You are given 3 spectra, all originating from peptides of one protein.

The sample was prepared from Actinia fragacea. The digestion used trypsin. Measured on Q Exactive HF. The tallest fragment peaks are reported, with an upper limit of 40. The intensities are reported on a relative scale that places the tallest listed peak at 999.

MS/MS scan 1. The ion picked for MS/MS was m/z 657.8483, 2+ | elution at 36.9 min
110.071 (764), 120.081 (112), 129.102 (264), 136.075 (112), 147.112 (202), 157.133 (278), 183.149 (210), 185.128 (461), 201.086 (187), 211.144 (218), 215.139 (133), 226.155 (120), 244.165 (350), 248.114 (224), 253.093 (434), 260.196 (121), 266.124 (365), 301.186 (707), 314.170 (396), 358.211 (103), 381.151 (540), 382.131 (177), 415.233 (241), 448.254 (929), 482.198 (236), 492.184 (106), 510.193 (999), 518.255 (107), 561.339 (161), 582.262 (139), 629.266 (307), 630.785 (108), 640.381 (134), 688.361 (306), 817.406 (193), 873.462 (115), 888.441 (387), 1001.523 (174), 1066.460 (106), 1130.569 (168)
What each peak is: 185.128: b2 | 314.170: b3 | 888.441: y8 | 688.361: y6 | 157.133: a2 | 129.102: y1-H2O | 147.112: y1 | 817.406: y7 | 1001.523: y9 | 1130.569: y10 | 518.255: y4
First choice: IAELAEGLNEQK [0.99]

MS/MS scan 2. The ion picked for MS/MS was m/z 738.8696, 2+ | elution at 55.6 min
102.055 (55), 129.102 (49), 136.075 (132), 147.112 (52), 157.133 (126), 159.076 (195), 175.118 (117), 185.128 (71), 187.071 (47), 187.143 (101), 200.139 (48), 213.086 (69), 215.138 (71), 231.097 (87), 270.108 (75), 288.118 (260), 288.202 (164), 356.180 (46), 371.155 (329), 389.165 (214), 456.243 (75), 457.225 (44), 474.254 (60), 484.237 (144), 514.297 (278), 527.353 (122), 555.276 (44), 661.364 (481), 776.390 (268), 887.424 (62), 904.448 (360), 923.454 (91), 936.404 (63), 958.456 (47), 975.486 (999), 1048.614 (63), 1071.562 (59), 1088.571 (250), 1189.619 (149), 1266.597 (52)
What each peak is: 975.486: y8 | 661.364: y5 | 904.448: y7 | 371.155: b4-H2O | 514.297: y4 | 776.390: y6 | 288.118: b3 | 1088.571: y9 | 389.165: b4 | 159.076: b2 | 288.202: y2 | 1189.619: y10 | 484.237: b5-H2O | 157.133: int IA-CO | 175.118: y1 | 187.143: int TI-CO | 231.097: int ET | 270.108: b3-H2O | 215.138: int TI | 185.128: int IA | 213.086: int ET-H2O | 887.424: y7-NH3 | 102.055: E immonium | 958.456: y8-NH3 | 187.071: int GE | 555.276: b6-H2O
First choice: TGETIAQDFPEIR [0.99]

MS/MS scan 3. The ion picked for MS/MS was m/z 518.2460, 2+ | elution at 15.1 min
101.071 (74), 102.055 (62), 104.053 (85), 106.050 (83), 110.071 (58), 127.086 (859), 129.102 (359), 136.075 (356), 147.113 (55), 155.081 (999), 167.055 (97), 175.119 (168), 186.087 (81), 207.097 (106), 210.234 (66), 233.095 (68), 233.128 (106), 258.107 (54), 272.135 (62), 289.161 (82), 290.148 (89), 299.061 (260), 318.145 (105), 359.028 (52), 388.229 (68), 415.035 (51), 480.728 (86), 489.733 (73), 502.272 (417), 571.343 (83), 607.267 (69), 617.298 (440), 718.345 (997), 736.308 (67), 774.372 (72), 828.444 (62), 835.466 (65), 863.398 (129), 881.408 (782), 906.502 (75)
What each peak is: 155.081: b2 | 718.345: y6 | 127.086: a2 | 881.408: y7 | 617.298: y5 | 502.272: y4 | 136.075: Y immonium | 175.119: y1 | 863.398: y7-H2O | 318.145: b3 | 290.148: a3 | 480.728: y8-H2O(2+) | 289.161: y2 | 489.733: y8(2+) | 388.229: y3 | 272.135: y2-NH3
First choice: GPYTDNVNR [0.99]

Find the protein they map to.
Catenin alpha-2-like (LOC116299831, A0A6P8IB19, Actinia tenebrosa).

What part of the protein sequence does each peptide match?
TGETIAQDFPEIR (81-93), GPYTDNVNR (573-581), IAELAEGLNEQK (1048-1059).

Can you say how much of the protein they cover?
Covered residues: 34/1272 (3%).